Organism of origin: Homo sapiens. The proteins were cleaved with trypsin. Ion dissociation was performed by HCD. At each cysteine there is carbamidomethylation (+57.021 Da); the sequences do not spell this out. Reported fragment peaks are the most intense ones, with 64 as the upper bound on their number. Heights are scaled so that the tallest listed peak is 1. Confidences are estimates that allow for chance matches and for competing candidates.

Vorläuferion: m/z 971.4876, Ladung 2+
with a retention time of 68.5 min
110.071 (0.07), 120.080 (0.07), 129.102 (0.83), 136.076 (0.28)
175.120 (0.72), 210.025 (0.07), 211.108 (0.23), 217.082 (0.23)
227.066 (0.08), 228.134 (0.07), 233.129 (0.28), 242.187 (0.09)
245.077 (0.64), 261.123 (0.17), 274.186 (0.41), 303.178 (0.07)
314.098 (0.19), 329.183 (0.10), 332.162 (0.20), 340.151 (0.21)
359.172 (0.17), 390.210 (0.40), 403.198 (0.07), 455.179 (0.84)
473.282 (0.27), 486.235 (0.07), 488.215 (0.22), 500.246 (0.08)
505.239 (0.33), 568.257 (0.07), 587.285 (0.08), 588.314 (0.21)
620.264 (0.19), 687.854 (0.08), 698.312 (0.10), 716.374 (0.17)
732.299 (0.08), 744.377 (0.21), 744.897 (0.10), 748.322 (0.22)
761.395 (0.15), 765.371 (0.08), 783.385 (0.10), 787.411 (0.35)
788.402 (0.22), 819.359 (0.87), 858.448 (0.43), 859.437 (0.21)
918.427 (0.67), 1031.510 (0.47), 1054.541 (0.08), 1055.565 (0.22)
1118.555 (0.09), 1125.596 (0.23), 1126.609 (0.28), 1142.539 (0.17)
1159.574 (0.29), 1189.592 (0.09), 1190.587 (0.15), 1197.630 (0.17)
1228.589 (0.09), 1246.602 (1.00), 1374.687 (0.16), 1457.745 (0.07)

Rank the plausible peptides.
(pyro)-QVEDLKSQLVAQDDSQR
Certainty: probable, 90%

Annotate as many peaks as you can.
175.120	y1
211.108	b2
217.082	int ED-CO
227.066	int ED-H2O
242.187	int LK
245.077	int ED
303.178	y2
329.183	int SQL
340.151	b3
390.210	y3
455.179	b4
488.215	y4-NH3
505.239	y4
568.257	b5
620.264	y5
687.854	y12²⁺
748.322	y6
765.371	b7-H2O
783.385	b7
819.359	y7
918.427	y8
1031.510	y9
1142.539	y10-NH3
1159.574	y10
1228.589	y11-H2O
1246.602	y11
1374.687	y12

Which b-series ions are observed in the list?
b2, b3, b4, b5 and b7.

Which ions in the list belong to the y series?
y1, y2, y3, y4, y5, y6, y7, y8, y9, y10, y11 and y12.

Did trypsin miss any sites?
Missed cleavages: 1; C-terminal to K6.